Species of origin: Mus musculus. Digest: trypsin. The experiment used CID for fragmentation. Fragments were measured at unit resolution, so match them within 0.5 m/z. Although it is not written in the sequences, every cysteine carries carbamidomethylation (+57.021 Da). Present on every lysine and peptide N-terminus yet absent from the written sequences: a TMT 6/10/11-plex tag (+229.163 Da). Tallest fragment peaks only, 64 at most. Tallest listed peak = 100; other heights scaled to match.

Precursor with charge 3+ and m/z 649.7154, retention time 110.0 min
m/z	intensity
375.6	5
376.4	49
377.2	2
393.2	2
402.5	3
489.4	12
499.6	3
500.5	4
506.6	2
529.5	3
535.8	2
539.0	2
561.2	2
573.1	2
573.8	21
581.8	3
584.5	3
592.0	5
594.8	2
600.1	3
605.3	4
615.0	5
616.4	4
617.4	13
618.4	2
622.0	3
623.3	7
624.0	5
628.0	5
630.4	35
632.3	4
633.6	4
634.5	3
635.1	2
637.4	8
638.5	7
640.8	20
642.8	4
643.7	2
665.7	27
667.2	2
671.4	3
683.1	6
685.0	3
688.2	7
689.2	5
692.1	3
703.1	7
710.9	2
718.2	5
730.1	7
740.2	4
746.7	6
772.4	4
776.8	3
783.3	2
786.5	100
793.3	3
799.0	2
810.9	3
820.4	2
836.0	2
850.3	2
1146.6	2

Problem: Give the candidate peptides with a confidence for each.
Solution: LEAQEQAFLAQLK
Estimated probability: 0.99

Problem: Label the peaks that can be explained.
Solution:
y1: 376.4
y2: 489.4
y3: 617.4
b8: 1146.6
b8^2: 573.8
b9^2: 630.4
b10^2: 665.7
b12^2: 786.5
y1 M+1: 377.2
y3 M+1: 618.4

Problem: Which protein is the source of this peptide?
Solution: G patch domain-containing protein 4 (Gpatch4, Q3TFK5), residues 174 to 186.

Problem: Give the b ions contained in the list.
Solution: b8, b9, b10 and b12.

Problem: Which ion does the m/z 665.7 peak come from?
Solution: m/z 665.7 is identified as b10^2, representing the first 10 residues (LEAQEQAFLA), charge 2+.